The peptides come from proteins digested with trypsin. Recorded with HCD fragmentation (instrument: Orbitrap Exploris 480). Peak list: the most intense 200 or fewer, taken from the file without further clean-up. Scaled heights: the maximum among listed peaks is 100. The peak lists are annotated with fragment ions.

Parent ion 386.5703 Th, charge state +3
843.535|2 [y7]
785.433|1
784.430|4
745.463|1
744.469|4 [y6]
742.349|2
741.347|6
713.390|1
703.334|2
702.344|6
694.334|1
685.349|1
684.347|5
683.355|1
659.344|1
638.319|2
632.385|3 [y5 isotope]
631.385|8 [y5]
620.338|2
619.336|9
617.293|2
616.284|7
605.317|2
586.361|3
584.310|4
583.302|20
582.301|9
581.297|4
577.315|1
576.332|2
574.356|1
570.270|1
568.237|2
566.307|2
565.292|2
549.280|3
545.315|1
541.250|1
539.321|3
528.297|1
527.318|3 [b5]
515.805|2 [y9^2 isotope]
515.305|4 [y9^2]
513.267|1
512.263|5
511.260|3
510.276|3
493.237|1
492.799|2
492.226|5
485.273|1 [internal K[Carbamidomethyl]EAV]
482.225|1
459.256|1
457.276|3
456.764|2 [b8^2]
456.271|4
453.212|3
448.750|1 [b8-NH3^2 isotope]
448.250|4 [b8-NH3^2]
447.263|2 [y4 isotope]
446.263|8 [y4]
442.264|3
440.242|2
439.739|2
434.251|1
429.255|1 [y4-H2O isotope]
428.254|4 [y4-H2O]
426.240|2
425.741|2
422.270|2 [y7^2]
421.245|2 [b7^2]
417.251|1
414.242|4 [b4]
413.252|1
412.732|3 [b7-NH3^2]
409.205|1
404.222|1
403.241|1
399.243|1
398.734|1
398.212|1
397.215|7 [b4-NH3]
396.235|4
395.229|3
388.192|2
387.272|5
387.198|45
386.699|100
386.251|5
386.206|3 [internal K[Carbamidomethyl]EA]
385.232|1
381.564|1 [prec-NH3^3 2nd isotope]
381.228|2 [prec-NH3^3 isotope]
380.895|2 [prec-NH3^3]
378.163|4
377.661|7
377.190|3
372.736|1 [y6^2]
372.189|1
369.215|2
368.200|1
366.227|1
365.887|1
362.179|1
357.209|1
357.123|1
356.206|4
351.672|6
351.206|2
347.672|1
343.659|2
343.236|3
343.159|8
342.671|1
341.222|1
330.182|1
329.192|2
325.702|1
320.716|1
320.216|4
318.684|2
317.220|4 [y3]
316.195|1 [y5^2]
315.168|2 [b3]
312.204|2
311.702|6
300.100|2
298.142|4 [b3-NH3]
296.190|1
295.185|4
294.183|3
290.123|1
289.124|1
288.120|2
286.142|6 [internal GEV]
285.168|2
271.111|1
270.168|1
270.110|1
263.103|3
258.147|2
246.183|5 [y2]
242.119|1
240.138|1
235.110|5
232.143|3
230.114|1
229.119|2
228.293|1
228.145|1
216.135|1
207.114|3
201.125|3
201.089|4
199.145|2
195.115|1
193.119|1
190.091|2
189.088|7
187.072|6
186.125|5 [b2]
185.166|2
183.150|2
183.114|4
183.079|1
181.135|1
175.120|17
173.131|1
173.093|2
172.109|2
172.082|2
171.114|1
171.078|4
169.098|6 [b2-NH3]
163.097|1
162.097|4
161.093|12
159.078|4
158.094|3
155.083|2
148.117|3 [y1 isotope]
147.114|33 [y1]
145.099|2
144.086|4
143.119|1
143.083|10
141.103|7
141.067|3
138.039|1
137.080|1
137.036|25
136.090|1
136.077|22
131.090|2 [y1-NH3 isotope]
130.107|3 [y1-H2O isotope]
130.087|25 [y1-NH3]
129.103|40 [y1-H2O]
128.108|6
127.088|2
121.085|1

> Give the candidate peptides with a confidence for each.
{"KGEVIK[Carbamidomethyl]EAVK": "90%"}

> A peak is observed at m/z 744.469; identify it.
That's y6 at m/z 744.469, in other words the last 6 residues (IKEAVK), charge 1+.

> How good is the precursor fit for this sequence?
The deviation from the calculated m/z of 386.5678 is +6.5 ppm.

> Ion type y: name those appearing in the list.
y1, y2, y3, y4, y5, y6, y7 and y9.

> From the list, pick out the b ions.
b2, b3, b4, b5, b7 and b8.